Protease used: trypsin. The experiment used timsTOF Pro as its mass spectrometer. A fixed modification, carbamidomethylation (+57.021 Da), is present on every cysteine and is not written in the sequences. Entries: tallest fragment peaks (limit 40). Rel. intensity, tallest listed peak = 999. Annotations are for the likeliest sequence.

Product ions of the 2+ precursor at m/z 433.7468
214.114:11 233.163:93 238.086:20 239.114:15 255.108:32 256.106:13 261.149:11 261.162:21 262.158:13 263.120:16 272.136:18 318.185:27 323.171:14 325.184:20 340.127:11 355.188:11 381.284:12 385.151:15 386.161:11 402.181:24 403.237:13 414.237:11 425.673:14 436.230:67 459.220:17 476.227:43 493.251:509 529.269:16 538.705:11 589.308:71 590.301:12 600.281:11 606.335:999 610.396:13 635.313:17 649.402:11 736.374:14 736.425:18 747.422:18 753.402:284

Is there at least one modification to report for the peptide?
Modifications to report: none.

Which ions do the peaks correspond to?
y5	606.335
y4	493.251
y6	753.402
a2	233.163
y5-NH3	589.308
y3	436.230
y4-NH3	476.227
b2	261.162
y2-NH3	272.136
y6-NH3	736.374

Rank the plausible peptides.
- LFLGFNR	near certain, 99%

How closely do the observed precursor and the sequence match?
Calculated m/z 433.7478 implies an error of -2.3 ppm.

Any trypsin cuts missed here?
No, none.